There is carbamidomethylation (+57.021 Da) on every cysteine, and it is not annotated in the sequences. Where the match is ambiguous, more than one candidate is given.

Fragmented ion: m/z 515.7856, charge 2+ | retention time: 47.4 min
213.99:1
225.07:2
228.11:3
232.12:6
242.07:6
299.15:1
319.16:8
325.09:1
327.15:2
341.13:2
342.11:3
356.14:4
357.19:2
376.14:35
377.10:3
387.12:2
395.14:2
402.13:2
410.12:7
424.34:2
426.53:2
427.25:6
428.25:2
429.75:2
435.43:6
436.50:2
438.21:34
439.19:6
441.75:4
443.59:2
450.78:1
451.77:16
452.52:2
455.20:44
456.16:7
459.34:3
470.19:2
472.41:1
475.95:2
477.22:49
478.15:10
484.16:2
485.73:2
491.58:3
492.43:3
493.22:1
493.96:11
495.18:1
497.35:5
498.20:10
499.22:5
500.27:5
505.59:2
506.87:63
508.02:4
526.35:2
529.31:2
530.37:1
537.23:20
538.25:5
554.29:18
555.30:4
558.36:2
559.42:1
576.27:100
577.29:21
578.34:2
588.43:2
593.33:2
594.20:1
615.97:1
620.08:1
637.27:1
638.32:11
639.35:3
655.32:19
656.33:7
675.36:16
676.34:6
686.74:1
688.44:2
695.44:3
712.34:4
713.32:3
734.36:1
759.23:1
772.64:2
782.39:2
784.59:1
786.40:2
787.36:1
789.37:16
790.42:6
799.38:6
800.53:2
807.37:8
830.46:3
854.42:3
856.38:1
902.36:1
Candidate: GALNVVTGSGR
Chance of being right: 0.99
Chemical formula: C42H75N15O15 | Mass error: -0.1 ppm | Explained intensity: 77% | Neutral mass: 1029.557 Da
Fragment annotation: y2 232.12, b3 242.07, y3 319.16, b4 356.14, y4 376.14, y4 13C 377.10, a5 427.25, b5-NH3 438.21, b5-NH3 13C 439.19, y9 2+ 451.77, b5 455.20, b5 13C 456.16, y5 477.22, y5 13C 478.15, precursor-H2O 2+ 506.87, b6-NH3 537.23, b6-NH3 13C 538.25, b6 554.29, b6 13C 555.30, y6 576.27, y6 13C 577.29, b7-NH3 638.32, b7-NH3 13C 639.35, b7 655.32, b7 13C 656.33, y7 675.36, y7 13C 676.34, b8 712.34, b9-NH3 782.39, y8 789.37, y8 13C 790.42, b9 799.38, b9 13C 800.53

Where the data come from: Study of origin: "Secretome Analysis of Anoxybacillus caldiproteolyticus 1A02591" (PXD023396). Sample species: Thermaerobacillus caldiproteolyticus. Sample details: strain: 1A02591; material: culture supernatant (secretome); medium: casein medium (0.3% casein, 0.2% yeast extract, artificial seawater, pH 7.5); time: 12 h growth at 55°C; extract: TCA/acetone precipitated proteins, trypsin digest; genome: JAEILW000000000. Protease used: trypsin. Fragmentation was carried out by CID, with LTQ Orbitrap Elite as the instrument. Low-resolution MS/MS; allow 0.5 m/z on fragment masses.